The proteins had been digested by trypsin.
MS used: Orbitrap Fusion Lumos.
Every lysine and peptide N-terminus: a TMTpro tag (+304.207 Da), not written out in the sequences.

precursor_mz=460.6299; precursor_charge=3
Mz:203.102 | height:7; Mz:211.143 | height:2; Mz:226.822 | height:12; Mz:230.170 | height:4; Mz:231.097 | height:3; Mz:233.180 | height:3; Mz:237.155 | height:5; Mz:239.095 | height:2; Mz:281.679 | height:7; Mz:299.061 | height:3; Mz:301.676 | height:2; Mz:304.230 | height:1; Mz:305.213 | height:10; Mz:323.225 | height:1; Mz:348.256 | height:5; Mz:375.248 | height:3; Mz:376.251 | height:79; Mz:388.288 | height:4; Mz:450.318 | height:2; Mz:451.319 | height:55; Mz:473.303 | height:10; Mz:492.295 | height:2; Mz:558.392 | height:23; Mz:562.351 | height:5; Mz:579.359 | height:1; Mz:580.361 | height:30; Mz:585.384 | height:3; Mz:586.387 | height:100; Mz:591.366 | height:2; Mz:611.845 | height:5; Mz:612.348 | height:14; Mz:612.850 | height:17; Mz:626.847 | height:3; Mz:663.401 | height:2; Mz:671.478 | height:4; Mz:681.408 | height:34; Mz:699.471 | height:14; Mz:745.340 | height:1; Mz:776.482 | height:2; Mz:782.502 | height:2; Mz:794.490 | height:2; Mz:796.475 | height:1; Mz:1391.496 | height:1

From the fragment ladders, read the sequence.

The precursor appears at m/z 460.6299 with charge 3+; its neutral mass is 1378.868 Da.

y ladder, starting at 19.018 for water plus a proton, read from the C-terminus:
y1 451.319: +432.301 = K(+304.21)
y2 580.361: +129.042 = E
y3 681.408: +101.047 = T
y4 794.490: +113.082 = L/I
Final y -> MH+: 585.39 = a stretch that the mass alone does not identify

b-ion series, N-terminus onward, starting at 1.007 (a proton):
b1 376.251: +375.244 = A with the terminal +304.21
b2 473.303: +97.052 = P
b3 586.387: +113.084 = L/I
b4 699.471: +113.084 = L/I
From: last b ion; to: whole peptide (MH+ - H2O); difference: 662.39 = a stretch that the mass alone does not identify

The peptide comes out as APLITEK, calculated mass 1378.868 Da. The ladders do not distinguish L from I.

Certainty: 99%
Fragment ions: b(3) = 586.387, b(1) = 376.251, y(1) = 451.319, y(3) = 681.408, y(2) = 580.361, a(3) = 558.392, b(4) = 699.471, b(2) = 473.303, cleaved tag = 305.213, y(2)-H2O++ = 281.679, int(TE-CO) = 203.102, a(1) = 348.256, y(2)-H2O = 562.351, a(4) = 671.478, int(TE) = 231.097, y(3)-H2O = 663.401, y(4) = 794.490, int(PL) = 211.143, y(4)-H2O = 776.482, b(5)-H2O = 782.502